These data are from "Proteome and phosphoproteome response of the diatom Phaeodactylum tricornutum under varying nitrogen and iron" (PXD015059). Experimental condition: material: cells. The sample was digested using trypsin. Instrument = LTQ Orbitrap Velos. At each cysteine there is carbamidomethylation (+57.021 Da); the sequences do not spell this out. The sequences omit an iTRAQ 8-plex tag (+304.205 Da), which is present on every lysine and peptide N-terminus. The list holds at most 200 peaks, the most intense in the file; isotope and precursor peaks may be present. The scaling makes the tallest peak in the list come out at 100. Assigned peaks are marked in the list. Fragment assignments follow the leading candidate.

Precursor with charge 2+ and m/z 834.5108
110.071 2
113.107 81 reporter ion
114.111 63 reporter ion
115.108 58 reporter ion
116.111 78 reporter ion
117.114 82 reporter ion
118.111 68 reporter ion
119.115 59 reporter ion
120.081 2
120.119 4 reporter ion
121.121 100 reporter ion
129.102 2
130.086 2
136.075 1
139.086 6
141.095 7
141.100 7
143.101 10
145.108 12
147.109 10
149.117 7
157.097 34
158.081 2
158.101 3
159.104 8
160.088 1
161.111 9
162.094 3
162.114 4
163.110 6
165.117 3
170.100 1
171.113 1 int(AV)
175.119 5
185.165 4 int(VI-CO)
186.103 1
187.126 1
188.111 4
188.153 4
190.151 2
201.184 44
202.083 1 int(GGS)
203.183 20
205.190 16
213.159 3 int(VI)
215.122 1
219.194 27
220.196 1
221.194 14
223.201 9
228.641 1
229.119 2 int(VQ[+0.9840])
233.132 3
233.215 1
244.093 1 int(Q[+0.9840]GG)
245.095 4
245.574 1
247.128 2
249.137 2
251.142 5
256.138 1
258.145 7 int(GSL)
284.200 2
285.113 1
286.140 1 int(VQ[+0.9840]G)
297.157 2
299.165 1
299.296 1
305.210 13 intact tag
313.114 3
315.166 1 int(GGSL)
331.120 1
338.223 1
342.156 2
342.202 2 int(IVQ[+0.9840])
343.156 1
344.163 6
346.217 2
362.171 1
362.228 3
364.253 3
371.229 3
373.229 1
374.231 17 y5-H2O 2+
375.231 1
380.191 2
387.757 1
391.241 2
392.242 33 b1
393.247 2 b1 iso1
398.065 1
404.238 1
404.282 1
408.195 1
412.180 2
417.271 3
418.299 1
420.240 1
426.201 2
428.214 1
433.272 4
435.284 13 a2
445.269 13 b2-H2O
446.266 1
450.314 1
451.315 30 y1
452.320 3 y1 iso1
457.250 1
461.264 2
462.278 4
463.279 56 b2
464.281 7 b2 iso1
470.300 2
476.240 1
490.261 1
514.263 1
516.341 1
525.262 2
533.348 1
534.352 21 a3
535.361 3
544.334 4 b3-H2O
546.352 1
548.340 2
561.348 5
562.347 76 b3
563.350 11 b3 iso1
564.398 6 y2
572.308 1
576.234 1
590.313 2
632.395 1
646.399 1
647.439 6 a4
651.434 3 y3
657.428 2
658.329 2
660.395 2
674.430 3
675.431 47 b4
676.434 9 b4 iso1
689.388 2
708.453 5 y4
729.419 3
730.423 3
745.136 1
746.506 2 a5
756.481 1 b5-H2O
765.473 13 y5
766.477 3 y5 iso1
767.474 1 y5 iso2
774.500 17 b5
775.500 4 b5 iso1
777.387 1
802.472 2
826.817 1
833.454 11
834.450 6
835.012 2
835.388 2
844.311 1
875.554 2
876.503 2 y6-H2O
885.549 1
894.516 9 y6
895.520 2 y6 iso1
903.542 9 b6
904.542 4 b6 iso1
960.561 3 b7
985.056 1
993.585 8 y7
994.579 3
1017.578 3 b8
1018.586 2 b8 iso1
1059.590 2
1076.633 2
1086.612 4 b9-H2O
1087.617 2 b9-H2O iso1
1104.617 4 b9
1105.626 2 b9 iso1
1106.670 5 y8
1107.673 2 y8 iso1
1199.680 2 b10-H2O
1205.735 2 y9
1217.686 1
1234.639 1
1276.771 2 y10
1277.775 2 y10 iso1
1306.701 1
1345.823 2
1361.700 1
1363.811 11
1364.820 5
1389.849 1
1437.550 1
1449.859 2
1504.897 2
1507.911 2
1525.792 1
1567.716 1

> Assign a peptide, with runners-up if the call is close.
SAVIVQ[+0.9840]GGSLK (99%)

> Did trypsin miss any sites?
No missed sites.

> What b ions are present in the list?
b1, b2, b3, b4, b5, b6, b7, b8 and b9.